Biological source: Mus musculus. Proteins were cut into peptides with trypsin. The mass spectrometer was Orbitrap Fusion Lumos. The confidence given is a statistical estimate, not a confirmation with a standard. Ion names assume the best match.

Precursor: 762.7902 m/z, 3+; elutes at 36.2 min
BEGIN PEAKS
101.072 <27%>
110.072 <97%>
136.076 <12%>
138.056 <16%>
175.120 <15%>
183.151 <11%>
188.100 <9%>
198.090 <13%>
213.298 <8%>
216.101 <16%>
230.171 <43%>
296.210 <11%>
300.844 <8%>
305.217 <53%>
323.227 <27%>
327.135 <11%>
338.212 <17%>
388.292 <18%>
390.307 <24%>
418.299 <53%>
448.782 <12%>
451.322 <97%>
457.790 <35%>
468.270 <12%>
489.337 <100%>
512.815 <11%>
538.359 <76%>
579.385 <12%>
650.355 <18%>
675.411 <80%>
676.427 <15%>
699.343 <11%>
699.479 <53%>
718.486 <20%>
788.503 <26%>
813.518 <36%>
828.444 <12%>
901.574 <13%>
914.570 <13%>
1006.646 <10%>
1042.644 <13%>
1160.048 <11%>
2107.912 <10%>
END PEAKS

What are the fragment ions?
mz,ion
451.322,y1
538.359,y2
675.411,y3
338.212,y3++
788.503,y4
901.574,y5
418.299,b1
489.337,b2
699.479,b4
813.518,b5
914.570,b6
1042.644,b7
390.307,a1
198.090,NT-H2O internal
216.101,NT internal
101.072,Imm-Q
110.072,Imm-H
305.217,tag ion

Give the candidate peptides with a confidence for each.
* [+304.2071]-LAPLNTQSQQLIHSK[+304.2071] (high, 99%)